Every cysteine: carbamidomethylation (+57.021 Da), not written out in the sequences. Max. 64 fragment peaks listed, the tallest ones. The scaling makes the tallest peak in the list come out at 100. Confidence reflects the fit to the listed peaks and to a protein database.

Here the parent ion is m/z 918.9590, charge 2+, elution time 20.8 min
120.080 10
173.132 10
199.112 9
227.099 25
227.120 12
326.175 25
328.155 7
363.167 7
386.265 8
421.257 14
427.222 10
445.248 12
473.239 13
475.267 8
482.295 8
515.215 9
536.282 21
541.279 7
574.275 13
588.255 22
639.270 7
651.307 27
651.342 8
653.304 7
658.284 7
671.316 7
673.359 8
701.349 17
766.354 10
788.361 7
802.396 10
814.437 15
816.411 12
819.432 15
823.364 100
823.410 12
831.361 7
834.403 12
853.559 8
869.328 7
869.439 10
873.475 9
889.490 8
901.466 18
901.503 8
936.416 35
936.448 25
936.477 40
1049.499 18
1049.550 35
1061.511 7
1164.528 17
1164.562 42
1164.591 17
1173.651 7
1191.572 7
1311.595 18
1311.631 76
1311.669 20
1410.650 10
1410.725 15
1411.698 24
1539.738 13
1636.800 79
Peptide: VTPEVFDILGDDDFVR
Confidence: 0.99
Chemical formula: C83H125N19O28
Theoretical neutral mass: 1835.8941 Da
Share of listed intensity explained: 49%
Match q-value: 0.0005
Taxon: Strongyloides stercoralis
Neutral mass: 1835.903 Da
Fragment ions:
immonium F: 120.080
a2: 173.132
int PEV: 326.175
int TPE: 328.155
y3: 421.257
b4: 427.222
int PEVF: 473.239
y4: 536.282
y10-NH3++: 574.275
y5: 651.307
b6: 673.359
y6: 766.354
y7: 823.364
y15++: 869.439
a8: 873.475
b8: 901.466
y8: 936.448
y10: 1164.562
y11: 1311.631
y13: 1539.738
y14: 1636.800

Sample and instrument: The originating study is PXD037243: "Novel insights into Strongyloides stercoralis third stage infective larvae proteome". The analysed material came from Strongyloides stercoralis. Sample conditions: material: infective third-stage larvae (iL3); time: 3 days agar plate culture; extract: RapiGest SF in TEAB lysate, tryptic digest. Proteins were digested with trypsin. Acquired on TripleTOF 5600.